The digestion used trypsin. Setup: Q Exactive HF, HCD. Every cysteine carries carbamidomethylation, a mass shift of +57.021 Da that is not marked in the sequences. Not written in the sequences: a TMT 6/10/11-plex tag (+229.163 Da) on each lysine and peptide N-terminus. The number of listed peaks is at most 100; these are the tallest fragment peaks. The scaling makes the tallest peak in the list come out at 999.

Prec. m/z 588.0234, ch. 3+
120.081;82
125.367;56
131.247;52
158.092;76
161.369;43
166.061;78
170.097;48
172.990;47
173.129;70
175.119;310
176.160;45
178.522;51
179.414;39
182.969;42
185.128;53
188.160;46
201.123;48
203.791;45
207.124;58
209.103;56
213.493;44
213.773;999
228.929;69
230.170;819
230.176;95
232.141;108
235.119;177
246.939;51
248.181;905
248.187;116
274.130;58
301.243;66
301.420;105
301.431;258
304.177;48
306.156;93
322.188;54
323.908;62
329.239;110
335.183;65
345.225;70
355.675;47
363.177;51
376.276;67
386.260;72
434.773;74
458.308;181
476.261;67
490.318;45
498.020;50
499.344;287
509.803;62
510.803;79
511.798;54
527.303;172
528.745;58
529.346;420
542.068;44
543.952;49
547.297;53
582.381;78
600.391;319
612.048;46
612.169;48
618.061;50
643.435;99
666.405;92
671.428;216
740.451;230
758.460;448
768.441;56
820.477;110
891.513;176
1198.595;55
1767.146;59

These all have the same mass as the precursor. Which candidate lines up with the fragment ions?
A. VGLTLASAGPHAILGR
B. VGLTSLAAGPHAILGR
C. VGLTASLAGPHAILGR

(C)

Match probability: 99%
What each peak is: y1-NH3 158.092, y1 175.119, cleaved tag 230.170, y2 232.141, a1 301.243, internal PHA 306.156, internal HAI 322.188, b1 329.239, y3 345.225, internal AGPH 363.177, b2 386.260, y4 458.308, b3 499.344, y5 529.346, b4-H2O 582.381, b4 600.391, a5 643.435, y6 666.405, b5 671.428, b6-H2O 740.451, b6 758.460, y8 820.477, y9 891.513